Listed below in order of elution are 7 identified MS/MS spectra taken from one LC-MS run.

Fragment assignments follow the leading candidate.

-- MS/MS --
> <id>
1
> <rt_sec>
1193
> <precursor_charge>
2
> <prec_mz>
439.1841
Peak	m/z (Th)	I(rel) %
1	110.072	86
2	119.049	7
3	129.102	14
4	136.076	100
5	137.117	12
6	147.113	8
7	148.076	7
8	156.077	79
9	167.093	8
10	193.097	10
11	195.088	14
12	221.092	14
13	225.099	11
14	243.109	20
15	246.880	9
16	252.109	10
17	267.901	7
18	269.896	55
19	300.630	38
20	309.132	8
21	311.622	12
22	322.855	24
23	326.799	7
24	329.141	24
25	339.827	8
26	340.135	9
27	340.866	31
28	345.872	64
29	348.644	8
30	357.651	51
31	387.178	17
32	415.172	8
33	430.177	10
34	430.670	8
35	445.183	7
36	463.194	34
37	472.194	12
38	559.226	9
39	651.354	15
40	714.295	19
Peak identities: 156.08 [y1 +H], 243.11 [y2 +S], 463.19 [y4 +GY], 300.63 [y5^2 +H], 329.14 [y6^2 +G], 714.30 [y7 +G], 357.65 [y7^2], 221.09 [b2 +YG], 415.17 [b4 +GH], 472.19 [b5 +G], 225.10 [y2-H2O], 445.18 [y4-H2O], 348.64 [y7-H2O^2], 193.10 [a2], 387.18 [a4], 430.18 [prec-H2O^2], 430.67 [prec-NH3^2], 167.09 [int. GH-CO], 195.09 [int. GH], 252.11 [int. GGH], 309.13 [int. GGHG], 110.07 [H immonium], 136.08 [Y immonium]
Match: YGGHGYSH
Estimated probability: 99%
Mods: none | Formula: C39H48N12O12 | Share of listed intensity explained: 67% | From protein: N-acetyltaurine hydrolase (PTER, Q96BW5) | Residues: 308-315 | Residues the ladder does not order: none

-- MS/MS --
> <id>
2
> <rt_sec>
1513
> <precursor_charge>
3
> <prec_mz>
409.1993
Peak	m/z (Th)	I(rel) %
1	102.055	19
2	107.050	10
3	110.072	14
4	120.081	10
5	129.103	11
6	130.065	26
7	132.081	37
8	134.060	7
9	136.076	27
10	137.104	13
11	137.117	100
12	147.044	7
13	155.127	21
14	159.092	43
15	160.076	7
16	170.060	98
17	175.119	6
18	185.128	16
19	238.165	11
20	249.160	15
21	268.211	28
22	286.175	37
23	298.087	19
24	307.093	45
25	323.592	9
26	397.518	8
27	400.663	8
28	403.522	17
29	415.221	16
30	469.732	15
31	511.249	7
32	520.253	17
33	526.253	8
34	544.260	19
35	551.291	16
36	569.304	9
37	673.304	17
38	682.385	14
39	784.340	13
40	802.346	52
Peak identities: 544.26 [y4], 469.73 [y7^2 +HTR], 520.25 [y8^2 +T], 129.10 [y1-H2O], 526.25 [y4-H2O], 511.25 [y8-H2O^2], 102.06 [a1], 403.52 [prec-NH3^3], 110.07 [H immonium]
Match: EGTHTREHMK
Estimated probability: 90%
Mods: none | Formula: C49H80N18O17S | Share of listed intensity explained: 15% | Residues the ladder does not order: E1-G2, H4-R6, E7-K10

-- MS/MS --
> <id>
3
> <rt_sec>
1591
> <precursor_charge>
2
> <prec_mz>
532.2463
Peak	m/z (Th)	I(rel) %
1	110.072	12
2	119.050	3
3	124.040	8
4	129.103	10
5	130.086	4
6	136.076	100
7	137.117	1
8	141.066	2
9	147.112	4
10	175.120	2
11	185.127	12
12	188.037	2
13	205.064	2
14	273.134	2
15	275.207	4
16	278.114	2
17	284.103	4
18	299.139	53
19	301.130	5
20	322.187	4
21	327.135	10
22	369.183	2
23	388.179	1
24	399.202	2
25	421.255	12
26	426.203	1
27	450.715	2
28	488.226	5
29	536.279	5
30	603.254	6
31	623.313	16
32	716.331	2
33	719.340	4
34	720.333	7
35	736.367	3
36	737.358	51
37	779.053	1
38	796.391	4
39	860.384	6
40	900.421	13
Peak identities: 147.11 [y1 +K], 275.21 [y2 +K], 536.28 [y4 +TC[+57.0215]], 623.31 [y5 +S], 737.36 [y7 +GG], 369.18 [y7^2], 900.42 [y8 +Y], 450.72 [y8^2], 327.14 [b2 +YY], 129.10 [y1-H2O], 130.09 [y1-NH3], 720.33 [y7-NH3], 299.14 [a2], 278.11 [int. YGG], 136.08 [Y immonium]
Match: YYGGSTC[+57.0215]KK
Estimated probability: 99%
Mods: carbamidomethylation on C7 | Formula: C46H70N12O15S | Share of listed intensity explained: 73% | Residues the ladder does not order: T6-C7

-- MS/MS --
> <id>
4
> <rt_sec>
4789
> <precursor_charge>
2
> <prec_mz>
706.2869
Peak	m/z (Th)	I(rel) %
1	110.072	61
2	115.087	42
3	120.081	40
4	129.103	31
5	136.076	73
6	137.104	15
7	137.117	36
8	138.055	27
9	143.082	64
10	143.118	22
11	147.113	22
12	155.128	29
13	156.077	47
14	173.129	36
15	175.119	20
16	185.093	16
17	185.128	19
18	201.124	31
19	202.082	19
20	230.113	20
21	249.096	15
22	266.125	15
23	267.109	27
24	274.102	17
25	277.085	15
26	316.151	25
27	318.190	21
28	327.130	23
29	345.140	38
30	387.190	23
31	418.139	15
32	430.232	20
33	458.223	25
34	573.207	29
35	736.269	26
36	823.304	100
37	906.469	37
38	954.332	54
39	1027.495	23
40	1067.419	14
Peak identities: 156.08 [y1 +H], 573.21 [y4 +C[+57.0215]EQ], 736.27 [y5 +Y], 823.30 [y6 +S], 954.33 [y7 +M], 1067.42 [y8 +L], 143.08 [b2 +AA], 230.11 [b3 +S], 345.14 [b4 +D], 458.22 [b5 +L], 266.13 [y2-H2O], 267.11 [y2-NH3], 327.13 [b4-H2O], 115.09 [a2], 274.10 [int. ASD], 316.15 [int. SDL], 387.19 [int. ASDL], 418.14 [int. C[+57.0215]EQ], 110.07 [H immonium], 136.08 [Y immonium]
Match: AASDLMSYC[+57.0215]EQH
Estimated probability: 99%
Mods: carbamidomethylation on C9 | Formula: C57H86N16O22S2 | Share of listed intensity explained: 60% | From protein: Guanine nucleotide-binding protein G(I)/G(S)/G(O) subunit gamma-7 (GNG7, O60262) | Residues: 31-42 | Residues the ladder does not order: C9-Q11

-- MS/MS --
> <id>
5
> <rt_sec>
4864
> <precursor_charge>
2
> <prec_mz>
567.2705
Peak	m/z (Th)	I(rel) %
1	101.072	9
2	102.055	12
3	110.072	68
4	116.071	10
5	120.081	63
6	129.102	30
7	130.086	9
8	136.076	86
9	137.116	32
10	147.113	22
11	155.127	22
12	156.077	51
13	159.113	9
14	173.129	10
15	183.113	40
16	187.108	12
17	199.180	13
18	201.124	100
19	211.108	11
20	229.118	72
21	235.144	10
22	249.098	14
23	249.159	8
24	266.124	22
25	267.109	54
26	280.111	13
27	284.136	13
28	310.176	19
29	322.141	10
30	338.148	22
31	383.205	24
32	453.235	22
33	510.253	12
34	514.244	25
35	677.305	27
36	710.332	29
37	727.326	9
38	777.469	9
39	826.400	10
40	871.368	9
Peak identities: 156.08 [y1 +H], 284.14 [y2 +Q], 383.21 [y3 +V], 514.24 [y4 +M], 677.31 [y5 +Y], 229.12 [b2 +EV], 266.12 [y2-H2O], 267.11 [y2-NH3], 211.11 [b2-H2O], 310.18 [b3-H2O], 102.06 [a1], 201.12 [a2], 101.07 [Q immonium], 110.07 [H immonium], 136.08 [Y immonium]
Match: EVVEYMVQH
Estimated probability: 99%
Mods: none | Formula: C50H76N12O16S | Share of listed intensity explained: 57% | From protein: Protein argonaute-1 (AGO1, Q9UL18) | Residues: 71-79 | Residues the ladder does not order: E1-V2, V3-E4

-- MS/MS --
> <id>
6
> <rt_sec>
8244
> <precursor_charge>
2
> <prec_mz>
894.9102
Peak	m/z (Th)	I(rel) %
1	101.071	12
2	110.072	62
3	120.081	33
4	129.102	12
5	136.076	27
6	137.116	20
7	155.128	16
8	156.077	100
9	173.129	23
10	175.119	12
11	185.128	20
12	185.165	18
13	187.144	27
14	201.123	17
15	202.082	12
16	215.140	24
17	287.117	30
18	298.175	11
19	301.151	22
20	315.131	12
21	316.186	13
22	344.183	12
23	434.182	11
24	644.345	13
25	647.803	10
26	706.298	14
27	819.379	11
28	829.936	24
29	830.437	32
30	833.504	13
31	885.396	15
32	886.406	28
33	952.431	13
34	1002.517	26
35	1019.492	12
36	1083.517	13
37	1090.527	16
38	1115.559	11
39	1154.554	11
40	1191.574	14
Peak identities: 156.08 [y1 +H], 287.12 [y2 +M], 434.18 [y3 +F], 706.30 [y6 +ANS], 819.38 [y7 +I], 1019.49 [y9 +TV], 1090.53 [y10 +A], 1191.57 [y11 +T], 202.08 [b2 +NS], 301.15 [b3 +V], 1083.52 [b10], 1154.55 [b11 +A], 952.43 [b9-H2O], 886.41 [prec-NH3^2], 173.13 [int. TV-CO], 185.13 [int. IA], 201.12 [int. TV], 110.07 [H immonium], 120.08 [F immonium]
Match: NSVC[+57.0215]HTATVIANSFMH
Estimated probability: 99%
Mods: carbamidomethylation on C4 | Formula: C75H117N23O24S2 | Share of listed intensity explained: 56% | From protein: 26S proteasome non-ATPase regulatory subunit 1 (PSMD1, Q99460) | Residues: 362-377 | Residues the ladder does not order: N1-S2, C4-H5, T8-V9, N12-S13

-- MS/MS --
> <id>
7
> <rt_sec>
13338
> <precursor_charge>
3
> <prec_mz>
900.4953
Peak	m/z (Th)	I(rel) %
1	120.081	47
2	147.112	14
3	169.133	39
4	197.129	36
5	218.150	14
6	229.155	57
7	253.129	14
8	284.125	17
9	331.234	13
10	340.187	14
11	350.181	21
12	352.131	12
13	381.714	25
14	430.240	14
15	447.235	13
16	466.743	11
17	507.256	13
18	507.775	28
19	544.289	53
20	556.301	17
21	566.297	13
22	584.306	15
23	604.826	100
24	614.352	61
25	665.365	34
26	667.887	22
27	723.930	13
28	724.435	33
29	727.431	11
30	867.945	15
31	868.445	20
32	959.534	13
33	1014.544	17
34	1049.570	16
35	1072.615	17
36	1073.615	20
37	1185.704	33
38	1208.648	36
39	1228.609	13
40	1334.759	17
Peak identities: 253.13 [y2 +PH], 350.18 [y3 +P], 447.24 [y4 +P], 544.29 [y5 +P], 1014.54 [y9], 507.78 [y9^2], 556.30 [y10^2 +P], 1208.65 [y11 +P], 604.83 [y11^2], 584.31 [b6], 1049.57 [b11], 566.30 [b6-H2O], 665.37 [int. PPPPLY], 120.08 [F immonium]
Match: TQGPSLPATPVFVPVPPPPLYPPPPH
Estimated probability: 90%
Mods: none | Formula: C132H195N29O32 | Share of listed intensity explained: 43% | From protein: E3 ubiquitin-protein ligase RBBP6 (RBBP6, Q7Z6E9) | Residues: 545-570 | Residues the ladder does not order: T1-L6, P7-V11, F12-V15, P18-Y21, P25-H26

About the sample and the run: Sample species: Homo sapiens. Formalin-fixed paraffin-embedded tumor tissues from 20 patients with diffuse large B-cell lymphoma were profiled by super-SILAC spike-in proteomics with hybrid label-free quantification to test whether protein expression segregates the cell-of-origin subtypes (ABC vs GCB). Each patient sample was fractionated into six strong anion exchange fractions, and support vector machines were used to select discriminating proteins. The fragmentation method was HCD.